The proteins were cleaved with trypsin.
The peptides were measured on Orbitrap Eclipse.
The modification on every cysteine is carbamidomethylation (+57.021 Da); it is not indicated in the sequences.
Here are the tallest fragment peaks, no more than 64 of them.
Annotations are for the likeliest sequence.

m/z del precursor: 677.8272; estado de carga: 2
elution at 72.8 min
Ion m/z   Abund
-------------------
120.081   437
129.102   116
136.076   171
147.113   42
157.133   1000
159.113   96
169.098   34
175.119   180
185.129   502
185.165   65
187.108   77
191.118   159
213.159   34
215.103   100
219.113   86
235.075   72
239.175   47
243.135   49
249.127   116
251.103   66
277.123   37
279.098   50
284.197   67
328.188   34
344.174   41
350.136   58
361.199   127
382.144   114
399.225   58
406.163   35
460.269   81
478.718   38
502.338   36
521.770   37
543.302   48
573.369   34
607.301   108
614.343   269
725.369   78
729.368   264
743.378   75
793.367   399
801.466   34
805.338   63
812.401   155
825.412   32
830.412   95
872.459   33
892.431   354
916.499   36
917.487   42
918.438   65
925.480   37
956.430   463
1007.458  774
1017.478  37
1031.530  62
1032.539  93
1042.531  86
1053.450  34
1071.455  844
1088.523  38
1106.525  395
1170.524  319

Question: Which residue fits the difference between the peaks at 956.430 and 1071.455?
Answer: Measured gap 115.025 versus residue mass 115.027: a match to aspartate (D).

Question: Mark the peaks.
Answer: a(2) 157.133, y(8) 1071.455, y(8)-64 1007.458, b(2) 185.129, y(7) 956.430, y(6) 793.367, y(9)-64 1106.525, y(7)-64 892.431, y(9) 1170.524, y(5)-64 614.343, y(6)-64 729.368, y(1) 175.119, imm. Y 136.076, y(2) 361.199, y(4) 607.301, VD internal 215.103, y(3) 460.269, VD-28 internal 187.108, b(3) 284.197, DY-28 internal 251.103, LV-28 internal 185.165, YDA internal 350.136, b(4) 399.225, DY internal 279.098, y(4)-64 543.302, y(2)-17 344.174, y(7)^2 478.718, LVD internal 328.188, y(8)-18 1053.450, LV internal 213.159

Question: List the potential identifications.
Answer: ALVDYDAM(ox)VWR - 99%

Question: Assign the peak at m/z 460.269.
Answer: The peak at m/z 460.269 is y(3): the last 3 residues (VWR), charge 1+.

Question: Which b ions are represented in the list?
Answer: b2, b3 and b4.

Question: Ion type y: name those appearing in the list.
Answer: y1, y2, y3, y4, y6, y7, y8 and y9.

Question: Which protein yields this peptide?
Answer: AB hydrolase-1 domain-containing protein (KIW84_042865, A0A9D5AN98, Pisum sativum), residues 144 to 154.